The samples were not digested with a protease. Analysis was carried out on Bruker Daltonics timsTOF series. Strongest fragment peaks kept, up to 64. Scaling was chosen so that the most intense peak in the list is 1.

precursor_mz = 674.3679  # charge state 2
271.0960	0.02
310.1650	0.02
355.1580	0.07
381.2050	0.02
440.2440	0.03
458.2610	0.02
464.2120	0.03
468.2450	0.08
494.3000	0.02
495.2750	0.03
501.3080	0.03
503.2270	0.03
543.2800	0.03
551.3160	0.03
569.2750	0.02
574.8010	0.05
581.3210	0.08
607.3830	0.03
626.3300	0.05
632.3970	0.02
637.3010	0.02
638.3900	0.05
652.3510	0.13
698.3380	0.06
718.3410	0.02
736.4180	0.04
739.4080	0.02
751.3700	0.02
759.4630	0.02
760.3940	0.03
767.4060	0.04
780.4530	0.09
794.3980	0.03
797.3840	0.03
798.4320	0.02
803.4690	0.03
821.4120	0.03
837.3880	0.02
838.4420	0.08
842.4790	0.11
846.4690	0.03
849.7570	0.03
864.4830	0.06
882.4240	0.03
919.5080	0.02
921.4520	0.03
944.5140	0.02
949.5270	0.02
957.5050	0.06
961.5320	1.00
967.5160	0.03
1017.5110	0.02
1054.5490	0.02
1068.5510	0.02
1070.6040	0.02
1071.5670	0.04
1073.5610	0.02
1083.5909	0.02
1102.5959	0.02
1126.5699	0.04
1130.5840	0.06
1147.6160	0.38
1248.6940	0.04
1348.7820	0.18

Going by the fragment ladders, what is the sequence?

The neutral mass of the precursor (m/z 674.3679, 2+) is 1346.721 Da.

y series, C-terminal end first, starting from the mass of water plus a proton (19.018):
y2 310.1650: +291.1472 = a mass that would fit K + Y
y3 381.2050: +71.0400 = A
y4 494.3000: +113.0950 = L/I
y5 607.3830: +113.0830 = L/I
y6 736.4180: +129.0350 = E
y7 864.4830: +128.0650 = Q
y8 961.5320: +97.0490 = P
y9 1147.6160: +186.0840 = W
Subtracting the last y ion from MH+: 200.11 = a mass that would fit L/I + S, or T + V

Together the steps give [200.11 Da]WPQELLA[291.1472 Da], with each open stretch written as its mass. L is written for L/I.

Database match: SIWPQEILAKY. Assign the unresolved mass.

Gap 200.11 -> SI (200.116)
Gap 291.1472 -> KY (291.158)
Its calculated mass is 1346.723 Da, and the precursor gives 1346.721.

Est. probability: 0.99
Assignments:
- y8, 961.5320
- y9, 1147.6160
- int PQEIL, 581.3210
- int PQEI, 468.2450
- int PQE, 355.1580
- y9-NH3, 1130.5840
- y7, 864.4830
- y6, 736.4180
- y7-H2O, 846.4690
- b8, 967.5160
- y5, 607.3830
- y4, 494.3000
- y2, 310.1650
- y8-NH3, 944.5140
- b7-NH3, 837.3880
- b8-H2O, 949.5270
- y3, 381.2050